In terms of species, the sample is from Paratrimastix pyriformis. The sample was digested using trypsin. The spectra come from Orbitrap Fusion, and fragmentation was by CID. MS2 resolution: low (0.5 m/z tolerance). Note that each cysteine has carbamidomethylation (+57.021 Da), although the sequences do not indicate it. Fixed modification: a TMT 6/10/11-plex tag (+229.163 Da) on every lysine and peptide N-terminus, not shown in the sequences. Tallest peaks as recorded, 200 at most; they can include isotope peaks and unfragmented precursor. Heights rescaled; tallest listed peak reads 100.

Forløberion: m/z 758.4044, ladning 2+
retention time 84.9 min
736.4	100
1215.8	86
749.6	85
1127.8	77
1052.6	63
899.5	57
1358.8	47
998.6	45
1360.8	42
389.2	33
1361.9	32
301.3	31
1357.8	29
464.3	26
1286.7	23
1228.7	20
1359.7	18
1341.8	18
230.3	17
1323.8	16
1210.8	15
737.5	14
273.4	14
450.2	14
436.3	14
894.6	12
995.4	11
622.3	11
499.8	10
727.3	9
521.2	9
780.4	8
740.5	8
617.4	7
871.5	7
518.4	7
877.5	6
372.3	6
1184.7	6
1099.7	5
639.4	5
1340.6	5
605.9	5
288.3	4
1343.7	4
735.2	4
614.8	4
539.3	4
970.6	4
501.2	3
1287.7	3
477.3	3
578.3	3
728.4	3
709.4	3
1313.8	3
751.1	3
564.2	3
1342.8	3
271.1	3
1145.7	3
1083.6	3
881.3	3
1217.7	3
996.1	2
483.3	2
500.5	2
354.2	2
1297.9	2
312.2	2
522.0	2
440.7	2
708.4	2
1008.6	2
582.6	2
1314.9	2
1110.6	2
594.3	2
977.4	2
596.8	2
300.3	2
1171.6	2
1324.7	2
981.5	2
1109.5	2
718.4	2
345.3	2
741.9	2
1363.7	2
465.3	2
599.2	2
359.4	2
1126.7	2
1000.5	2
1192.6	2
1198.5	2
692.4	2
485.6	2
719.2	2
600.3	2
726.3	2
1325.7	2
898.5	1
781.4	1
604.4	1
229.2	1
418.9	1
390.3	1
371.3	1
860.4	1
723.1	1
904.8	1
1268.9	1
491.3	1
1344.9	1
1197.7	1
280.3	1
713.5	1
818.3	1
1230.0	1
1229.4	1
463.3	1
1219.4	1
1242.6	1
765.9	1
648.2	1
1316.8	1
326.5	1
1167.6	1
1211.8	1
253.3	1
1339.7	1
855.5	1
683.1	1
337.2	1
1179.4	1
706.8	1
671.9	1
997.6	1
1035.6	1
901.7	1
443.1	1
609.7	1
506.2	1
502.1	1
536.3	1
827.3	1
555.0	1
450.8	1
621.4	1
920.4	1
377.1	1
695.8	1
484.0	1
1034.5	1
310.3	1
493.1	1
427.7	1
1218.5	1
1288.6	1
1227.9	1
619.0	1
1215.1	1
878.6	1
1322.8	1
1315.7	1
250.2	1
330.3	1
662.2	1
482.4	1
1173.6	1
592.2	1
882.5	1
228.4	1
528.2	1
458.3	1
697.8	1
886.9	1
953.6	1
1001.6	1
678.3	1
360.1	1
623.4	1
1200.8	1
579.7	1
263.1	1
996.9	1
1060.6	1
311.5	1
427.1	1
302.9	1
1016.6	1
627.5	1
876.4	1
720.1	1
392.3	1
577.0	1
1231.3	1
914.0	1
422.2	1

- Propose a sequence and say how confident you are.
  AYGTNYVETLR - 99%

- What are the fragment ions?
  * 273.4 = a1
* 288.3 = y2
* 301.3 = b1
* 372.3 = y3-NH3
* 389.2 = y3
* 390.3 = y3 iso1
* 436.3 = a2
* 464.3 = b2
* 465.3 = b2 iso1
* 518.4 = y4
* 521.2 = b3
* 594.3 = a4
* 617.4 = y5
* 622.3 = b4
* 623.4 = b4 iso1
* 736.4 = b5
* 737.5 = b5 iso1
* 749.6 = precursor-H2O²⁺
* 780.4 = y6
* 781.4 = y6 iso1
* 871.5 = a6
* 877.5 = y7-NH3
* 878.6 = y7-NH3 iso1
* 894.6 = y7
* 899.5 = b6
* 970.6 = a7
* 995.4 = y8
* 998.6 = b7
* 1052.6 = y9
* 1099.7 = a8
* 1110.6 = b8-NH3
* 1127.8 = b8
* 1210.8 = b9-H2O
* 1211.8 = b9-H2O iso1
* 1215.8 = y10
* 1228.7 = b9
* 1313.8 = a10
* 1323.8 = b10-H2O
* 1341.8 = b10
* 1342.8 = b10 iso1

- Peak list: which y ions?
  y2, y3, y4, y5, y6, y7, y8, y9 and y10.

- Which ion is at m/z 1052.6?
  Identity of m/z 1052.6: y9 - the last 9 residues (GTNYVETLR), charge 1+.